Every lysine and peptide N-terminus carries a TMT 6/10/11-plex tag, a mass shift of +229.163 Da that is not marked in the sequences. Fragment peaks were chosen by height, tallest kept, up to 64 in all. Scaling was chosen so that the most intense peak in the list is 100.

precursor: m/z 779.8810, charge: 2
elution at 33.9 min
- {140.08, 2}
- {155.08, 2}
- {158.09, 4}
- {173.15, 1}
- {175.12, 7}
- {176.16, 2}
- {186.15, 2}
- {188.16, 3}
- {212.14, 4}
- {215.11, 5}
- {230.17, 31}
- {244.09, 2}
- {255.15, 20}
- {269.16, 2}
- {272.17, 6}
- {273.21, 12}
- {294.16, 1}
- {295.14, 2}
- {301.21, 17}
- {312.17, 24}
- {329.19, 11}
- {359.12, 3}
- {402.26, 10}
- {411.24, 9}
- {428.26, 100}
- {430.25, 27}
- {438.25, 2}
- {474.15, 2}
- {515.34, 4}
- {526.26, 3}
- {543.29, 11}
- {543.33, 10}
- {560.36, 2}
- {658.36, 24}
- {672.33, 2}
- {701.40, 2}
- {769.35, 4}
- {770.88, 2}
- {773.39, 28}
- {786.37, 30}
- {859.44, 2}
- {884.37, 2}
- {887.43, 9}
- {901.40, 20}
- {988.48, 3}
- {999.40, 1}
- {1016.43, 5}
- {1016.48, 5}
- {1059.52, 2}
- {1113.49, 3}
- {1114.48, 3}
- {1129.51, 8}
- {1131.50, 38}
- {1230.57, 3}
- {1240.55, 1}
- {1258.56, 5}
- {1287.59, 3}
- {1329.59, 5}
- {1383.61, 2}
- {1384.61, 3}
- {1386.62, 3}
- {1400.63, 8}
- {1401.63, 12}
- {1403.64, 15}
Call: AELDDNEDVGPR 99%
Elemental formula: C61[13C]4H104N17[15N]O26
Mass error: +0.0 ppm
Matched intensity: 86%
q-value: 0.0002
Stretches of unproven order: none
Fragment annotation:
y1 175.12
y2 272.17
y3 329.19
y4 428.26
y5 543.29
y6 672.33
y7 786.37
y8 901.40
y9 1016.43
y10 1129.51
y11 1258.56
b1 301.21
b2 430.25
b3 543.33
b4 658.36
b5 773.39
b6 887.43
b7 1016.48
b8 1131.50
b9 1230.57
b10 1287.59
y1-NH3 158.09
y2-NH3 255.15
y3-NH3 312.17
y4-NH3 411.24
y5-NH3 526.26
y7-NH3 769.35
y8-NH3 884.37
y9-NH3 999.40
y11-H2O 1240.55
b8-H2O 1113.49
b8-NH3 1114.48
a1 273.21
a2 402.26
a3 515.34
a6 859.44
a7 988.48
precursor-H2O²⁺ 770.88
internal GP 155.08
internal NE 244.09
internal DNE 359.12
internal DDNE 474.15
whole tag 230.17

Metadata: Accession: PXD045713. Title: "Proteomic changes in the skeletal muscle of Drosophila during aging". Sample origin: Drosophila melanogaster. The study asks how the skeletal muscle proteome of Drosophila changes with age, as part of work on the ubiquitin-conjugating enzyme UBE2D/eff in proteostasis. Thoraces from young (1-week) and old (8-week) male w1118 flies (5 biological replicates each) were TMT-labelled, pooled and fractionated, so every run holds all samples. Sample conditions: run type: fraction series; strain: w1118; material: thorax (skeletal muscle), male; mixed conditions: age 1 week and 8 weeks; fraction: 12. Proteolysis: trypsin. MS2 spectra: HCD, acquired on Orbitrap Fusion.